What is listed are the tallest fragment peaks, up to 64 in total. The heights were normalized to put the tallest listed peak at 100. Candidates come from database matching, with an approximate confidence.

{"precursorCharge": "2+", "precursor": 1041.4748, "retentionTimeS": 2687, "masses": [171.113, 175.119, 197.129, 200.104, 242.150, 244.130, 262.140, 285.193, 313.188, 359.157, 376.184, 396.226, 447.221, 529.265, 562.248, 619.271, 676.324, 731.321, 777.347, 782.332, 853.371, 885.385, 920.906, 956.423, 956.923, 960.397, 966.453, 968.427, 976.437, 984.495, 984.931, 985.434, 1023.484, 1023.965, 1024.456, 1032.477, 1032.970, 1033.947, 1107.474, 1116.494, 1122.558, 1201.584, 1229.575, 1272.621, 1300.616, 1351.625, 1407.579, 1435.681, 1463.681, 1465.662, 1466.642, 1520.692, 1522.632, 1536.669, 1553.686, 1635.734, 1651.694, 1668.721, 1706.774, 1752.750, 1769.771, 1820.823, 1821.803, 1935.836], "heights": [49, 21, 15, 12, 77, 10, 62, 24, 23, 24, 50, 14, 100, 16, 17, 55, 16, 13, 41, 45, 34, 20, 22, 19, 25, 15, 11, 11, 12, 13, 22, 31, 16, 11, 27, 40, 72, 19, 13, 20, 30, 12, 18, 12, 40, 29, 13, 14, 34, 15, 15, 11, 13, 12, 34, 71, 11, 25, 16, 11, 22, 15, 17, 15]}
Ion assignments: 171.11: b(2), 200.10: int(GAA), 242.15: b(3), 244.13: y(2)-H2O, 262.14: y(2), 285.19: a(4), 313.19: b(4), 359.16: y(3)-NH3, 376.18: y(3), 396.23: b(5)-H2O, 447.22: y(4), 529.27: b(6), 562.25: y(5), 619.27: y(6), 676.32: y(12)²⁺, 731.32: b(8), 777.35: y(14)²⁺, 782.33: y(7), 853.37: y(8), 885.39: y(16)²⁺, 920.91: y(17)²⁺, 956.42: y(18)²⁺, 956.92: y(18)²⁺ 13C, 960.40: b(10), 966.45: y(9), 968.43: b(19)²⁺, 984.93: y(19)²⁺, 985.43: y(19)²⁺ 13C, 1032.48: prec-H2O²⁺, 1032.97: prec-NH3²⁺, 1116.49: b(11), 1122.56: y(10), 1201.58: a(12), 1229.58: b(12), 1272.62: a(13), 1300.62: b(13), 1351.63: y(12), 1435.68: a(14), 1463.68: b(14), 1466.64: y(13), 1520.69: b(15), 1536.67: y(14)-NH3, 1553.69: y(14), 1635.73: b(16), 1651.69: y(15)-NH3, 1668.72: y(15), 1706.77: b(17), 1752.75: y(16)-NH3, 1769.77: y(16), 1820.82: b(18), 1935.84: b(19)
Hits:
1. LGAATDSDNDRIAYGDANDK (99%)
Modified residues: none; Formula: C84H132N26O36; Calculated mass: 2080.9298 Da; Mass error: +2.5 ppm; Share of listed intensity explained: 88%; Protein match: 30K protein 8 (100146102, H9J4M4); Residues: 125-144; Species: Bombyx mori

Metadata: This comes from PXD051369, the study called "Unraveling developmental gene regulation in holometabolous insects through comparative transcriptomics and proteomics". Organism: Bombyx mori. The sample: material: whole animal; time: pupa, day 3 post-pupation; stage: pupa. The proteins had been digested by trypsin. Setup: Orbitrap Exploris 480, HCD.